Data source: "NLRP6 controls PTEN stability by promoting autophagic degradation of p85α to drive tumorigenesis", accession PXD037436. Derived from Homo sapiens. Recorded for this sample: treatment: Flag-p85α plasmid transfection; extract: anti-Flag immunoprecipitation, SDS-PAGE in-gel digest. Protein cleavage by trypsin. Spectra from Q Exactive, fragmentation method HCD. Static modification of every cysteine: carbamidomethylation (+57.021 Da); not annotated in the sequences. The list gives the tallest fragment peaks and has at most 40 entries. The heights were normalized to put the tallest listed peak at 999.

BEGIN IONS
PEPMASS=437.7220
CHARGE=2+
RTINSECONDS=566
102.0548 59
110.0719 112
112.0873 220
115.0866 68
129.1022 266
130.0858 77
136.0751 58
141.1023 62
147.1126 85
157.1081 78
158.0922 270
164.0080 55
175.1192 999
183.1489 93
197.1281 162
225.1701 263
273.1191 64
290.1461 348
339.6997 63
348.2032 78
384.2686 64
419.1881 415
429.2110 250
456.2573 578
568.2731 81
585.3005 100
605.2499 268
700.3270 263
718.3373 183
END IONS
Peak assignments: y1 at 175.12, y2 at 290.15, y3 at 419.19, y5 at 605.25, y6 at 718.34, b4 at 456.26, b5 at 585.30, b6 at 700.33, y1-H2O at 157.11, y1-NH3 at 158.09, y2-NH3 at 273.12, b5-NH3 at 568.27, precursor-NH3(2+) at 429.21, Imm-E at 102.05, Imm-R-NH3 at 112.09
Rank 1: RIADEDR (confidence 99%)
Modifications: none | Explained intensity: 73% | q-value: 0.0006 | Source protein: Eukaryotic translation initiation factor 3 subunit A (EIF3A, Q14152) | Position in protein: 1000-1006 | Stretches of unproven order: A3-D4